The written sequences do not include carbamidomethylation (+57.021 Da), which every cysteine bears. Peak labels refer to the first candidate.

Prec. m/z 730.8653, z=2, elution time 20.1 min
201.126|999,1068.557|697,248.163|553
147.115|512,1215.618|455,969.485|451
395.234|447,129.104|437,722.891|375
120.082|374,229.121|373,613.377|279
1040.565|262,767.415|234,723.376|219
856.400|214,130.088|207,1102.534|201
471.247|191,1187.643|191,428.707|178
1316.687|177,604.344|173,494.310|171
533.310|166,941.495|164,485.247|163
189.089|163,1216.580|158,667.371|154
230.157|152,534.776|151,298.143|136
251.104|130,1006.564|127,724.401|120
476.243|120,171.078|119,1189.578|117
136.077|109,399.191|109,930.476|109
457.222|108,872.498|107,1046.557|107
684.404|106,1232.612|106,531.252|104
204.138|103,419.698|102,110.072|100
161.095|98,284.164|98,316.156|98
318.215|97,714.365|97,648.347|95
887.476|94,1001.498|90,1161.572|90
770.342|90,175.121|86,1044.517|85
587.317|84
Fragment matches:
147.115	y1 +K
318.215	y2 +K[Carbamyl]
533.310	y4 +SQ
604.344	y5 +A
767.415	y6 +Y
930.476	y7 +Y
1044.517	y8 +N
1232.612	y10 +ST
229.121	b2 +DI
316.156	b3 +S
531.252	b5 +TN
129.104	y1-H2O
130.088	y1-NH3
587.317	y5-NH3
457.222	y7-NH3 2+
298.143	b3-H2O
399.191	b4-H2O
201.126	a2
136.077	immonium Y
What it could be:
- DISTNYYASQK[Carbamyl]K	90%
Formula: C63H97N17O23; Precursor mass error: +14.9 ppm; Explained intensity: 33%; Cleavages seen: 9 of 11; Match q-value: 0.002; From protein: Endoplasmin (HSP90B1, P14625); Residues: 672-683; Precursor neutral mass: 1459.716 Da; Residues the ladder does not order: D1-I2, S9-Q10

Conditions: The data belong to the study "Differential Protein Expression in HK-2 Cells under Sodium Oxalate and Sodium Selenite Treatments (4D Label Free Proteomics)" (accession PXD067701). Organism(s): Homo sapiens. Sample details: strain: HK-2; material: cells; treatment: sodium oxalate. The sample was digested using trypsin. MS/MS on Q Exactive, fragmentation by HCD.